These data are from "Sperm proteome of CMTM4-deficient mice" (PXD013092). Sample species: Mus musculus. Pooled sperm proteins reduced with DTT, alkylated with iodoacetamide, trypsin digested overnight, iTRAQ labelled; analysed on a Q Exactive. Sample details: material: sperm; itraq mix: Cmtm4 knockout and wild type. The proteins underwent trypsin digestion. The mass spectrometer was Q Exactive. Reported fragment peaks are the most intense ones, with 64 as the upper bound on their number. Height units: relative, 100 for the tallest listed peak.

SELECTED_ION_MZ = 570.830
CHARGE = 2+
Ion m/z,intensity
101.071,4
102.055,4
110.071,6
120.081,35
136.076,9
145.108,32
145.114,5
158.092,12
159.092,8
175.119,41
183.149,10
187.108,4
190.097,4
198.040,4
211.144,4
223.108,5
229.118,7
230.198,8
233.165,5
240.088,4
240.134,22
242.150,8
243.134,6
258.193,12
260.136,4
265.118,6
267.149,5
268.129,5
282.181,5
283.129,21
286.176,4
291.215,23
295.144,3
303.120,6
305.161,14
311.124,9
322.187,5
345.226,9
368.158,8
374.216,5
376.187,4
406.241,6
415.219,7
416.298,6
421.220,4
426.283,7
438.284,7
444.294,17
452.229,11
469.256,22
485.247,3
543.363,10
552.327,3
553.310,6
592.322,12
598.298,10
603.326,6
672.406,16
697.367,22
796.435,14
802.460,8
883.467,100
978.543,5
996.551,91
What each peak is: 175.119: y1 +R | 322.187: y2 +F | 469.256: y3 +F | 598.298: y4 +E | 697.367: y5 +V | 796.435: y6 +V | 883.467: y7 +S | 258.193: b1 +(+144.10)-I | 345.226: b2 +S | 444.294: b3 +V | 543.363: b4 +V | 672.406: b5 +E | 158.092: y1-NH3 | 305.161: y2-NH3 | 452.229: y3-NH3 | 426.283: b3-H2O | 230.198: a1 | 416.298: a3 | 187.108: internal-SV | 229.118: internal-VE | 267.149: internal-FF-CO | 286.176: internal-SVV | 295.144: internal-FF | 376.187: internal-VEF | 415.219: internal-SVVE | 102.055: imm. E | 120.081: imm. F | 145.108: intact tag
Candidate: (+144.10)-ISVVEFFR
Assignment confidence: near certain, 99%
Alternative assignments: n/a
Modified residues: an iTRAQ 4-plex tag on the N-terminus; Calculated monoisotopic mass: 1139.6461 Da; Intensity explained: 56%; Organism: Mus musculus; Residues the ladder does not order: none